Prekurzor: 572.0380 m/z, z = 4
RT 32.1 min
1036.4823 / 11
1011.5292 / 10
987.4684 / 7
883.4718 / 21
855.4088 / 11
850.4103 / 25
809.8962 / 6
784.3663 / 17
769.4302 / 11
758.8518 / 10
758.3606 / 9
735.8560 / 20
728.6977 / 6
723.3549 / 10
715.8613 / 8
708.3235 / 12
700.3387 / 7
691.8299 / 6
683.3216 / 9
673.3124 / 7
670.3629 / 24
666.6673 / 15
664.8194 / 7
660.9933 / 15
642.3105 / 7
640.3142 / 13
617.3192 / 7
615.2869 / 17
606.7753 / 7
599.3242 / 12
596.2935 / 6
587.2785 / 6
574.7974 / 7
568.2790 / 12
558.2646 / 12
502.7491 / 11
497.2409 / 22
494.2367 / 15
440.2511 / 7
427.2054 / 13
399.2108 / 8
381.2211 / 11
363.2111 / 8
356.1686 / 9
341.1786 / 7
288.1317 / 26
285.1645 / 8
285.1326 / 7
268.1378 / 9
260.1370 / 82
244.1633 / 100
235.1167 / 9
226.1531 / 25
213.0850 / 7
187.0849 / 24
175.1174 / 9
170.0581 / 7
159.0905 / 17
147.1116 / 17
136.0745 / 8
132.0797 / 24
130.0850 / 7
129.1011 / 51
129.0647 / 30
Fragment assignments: 147.1116 -> y1, 244.1633 -> y2, 381.2211 -> y3, 599.3242 -> y5, 670.3629 -> y6, 769.4302 -> y7, 883.4718 -> y8, 1011.5292 -> y9, 574.7974 -> y10^2, 715.8613 -> y13^2, 666.6673 -> y18^3, 728.6977 -> y19^3, 288.1317 -> b2, 784.3663 -> b6, 855.4088 -> b7, 758.8518 -> b13^2, 129.1011 -> y1-H2O, 130.0850 -> y1-NH3, 226.1531 -> y2-H2O, 363.2111 -> y3-H2O, 260.1370 -> a2, 213.0850 -> internal-PD, 235.1167 -> internal-HP, 285.1326 -> internal-FH, 285.1645 -> internal-QR, 356.1686 -> internal-AFH, 427.2054 -> internal-AAFH, 497.2409 -> internal-QRPD, 159.0905 -> immonium W
Assignment: TWQRPDAPANHQNVAAFHPK
Certainty: 99%
Mods: none
Calculated monoisotopic mass: 2284.1250 Da
Matched intensity: 59%
Species: Homo sapiens
Observed mass: 2284.123 Da

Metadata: The sample under study is from Homo sapiens. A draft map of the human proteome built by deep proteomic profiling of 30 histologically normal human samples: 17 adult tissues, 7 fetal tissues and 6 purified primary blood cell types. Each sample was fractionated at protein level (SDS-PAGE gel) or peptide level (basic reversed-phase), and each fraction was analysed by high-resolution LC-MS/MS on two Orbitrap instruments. Conditions of this sample: clinical group: histologically normal; time: fetal; material: liver; extract: basic reversed-phase peptide fractionation; method: basic reversed-phase fractionation, LTQ Orbitrap Elite; fraction: 04. Fragmentation mode: HCD.